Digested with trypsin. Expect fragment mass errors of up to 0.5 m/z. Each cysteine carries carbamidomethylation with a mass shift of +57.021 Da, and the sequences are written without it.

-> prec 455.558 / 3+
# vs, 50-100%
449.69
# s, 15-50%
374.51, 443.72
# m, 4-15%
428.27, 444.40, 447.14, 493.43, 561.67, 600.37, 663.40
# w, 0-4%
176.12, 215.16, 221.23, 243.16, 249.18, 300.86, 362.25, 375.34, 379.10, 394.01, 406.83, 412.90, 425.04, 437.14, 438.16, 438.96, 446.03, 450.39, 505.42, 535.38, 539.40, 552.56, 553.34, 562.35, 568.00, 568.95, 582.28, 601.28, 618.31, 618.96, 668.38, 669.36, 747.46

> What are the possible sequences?
EIHTHPDQYPK
Match probability: 0.98

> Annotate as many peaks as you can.
362.25 → b3-H2O
374.51 → y6^2 or b9^3
449.69 → prec-H2O^3
493.43 → y8^2
600.37 → b5-H2O
601.28 → b5-H2O iso1

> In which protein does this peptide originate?
Mitochondrial pyruvate carrier (A0A8W8JL13), residues 67 to 77.

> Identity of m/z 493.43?
The peak at m/z 493.43 is assigned to y8^2, which represents the last 8 residues (THPDQYPK), charge 2+.

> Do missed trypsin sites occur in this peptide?
Zero.